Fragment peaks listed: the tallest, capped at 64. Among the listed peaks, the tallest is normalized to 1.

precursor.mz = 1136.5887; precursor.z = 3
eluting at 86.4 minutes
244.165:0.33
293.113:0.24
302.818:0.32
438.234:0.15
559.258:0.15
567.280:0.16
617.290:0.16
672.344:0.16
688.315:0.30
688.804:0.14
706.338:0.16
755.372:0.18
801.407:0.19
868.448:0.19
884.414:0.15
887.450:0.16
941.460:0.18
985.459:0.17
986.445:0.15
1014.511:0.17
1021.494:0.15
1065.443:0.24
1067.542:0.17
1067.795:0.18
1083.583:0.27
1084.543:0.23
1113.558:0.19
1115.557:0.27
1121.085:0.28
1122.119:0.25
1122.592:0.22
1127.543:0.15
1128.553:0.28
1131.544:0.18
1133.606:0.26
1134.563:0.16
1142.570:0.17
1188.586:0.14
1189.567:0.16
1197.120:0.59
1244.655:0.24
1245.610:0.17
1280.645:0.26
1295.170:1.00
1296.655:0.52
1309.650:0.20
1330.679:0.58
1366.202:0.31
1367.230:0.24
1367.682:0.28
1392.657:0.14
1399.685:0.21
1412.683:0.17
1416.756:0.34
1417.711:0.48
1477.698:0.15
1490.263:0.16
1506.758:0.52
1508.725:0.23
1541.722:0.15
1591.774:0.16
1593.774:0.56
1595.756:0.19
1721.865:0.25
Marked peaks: 438.234 is y(3)+ +YQK, 567.280 is y(4)+ +E, 884.414 is y(7)+ +MSV, 985.459 is y(8)+ +T, 1084.543 is y(9)+ +V, 1280.645 is y(11)+ +PV, 1506.758 is y(13)+ +PE, 1593.774 is y(14)+ +S, 1721.865 is y(15)+ +K, 1197.120 is y(22)++, 1295.170 is y(24)++ +PV, 1366.202 is y(26)++ +AA, 1416.756 is y(27)++ +T, 1490.263 is y(28)++ +F, 1330.679 is b(13)+, 1392.657 is y(12)-NH3+, 1188.586 is y(22)-NH3++, 801.407 is b(8)-H2O+, 559.258 is internal PMSTAA
Peptide matches:
#1 ILDSFTAAPVPMSTAALKSPEPVVTMSVEYQK (confidence 90%)
Mods: none; Elemental formula: C153H247N35O48S2; Calculated monoisotopic mass: 3406.7404 Da; Precursor mass error: +1.1 ppm; Explained intensity: 38%; Backbone bonds with an ion: 15 of 31; Measured neutral mass: 3406.744 Da; Order not shown by the fragments: I1-S4, P9-V10, P11-S13, T14-L17, P20-E21, P22-V23, M26-V28, Y30-K32

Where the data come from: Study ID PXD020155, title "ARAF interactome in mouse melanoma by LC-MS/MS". Sample organism: Mus musculus. Experimental condition: strain: NRAS-mutated mouse melanoma cells; material: cultured melanoma cells; medium: HAM F-12 with 10% fetal bovine serum; extract: anti-ARAF immunoprecipitation, on-bead tryptic digest. Proteins were cut into peptides with trypsin. Instrument = Q Exactive HF-X; fragmentation = HCD.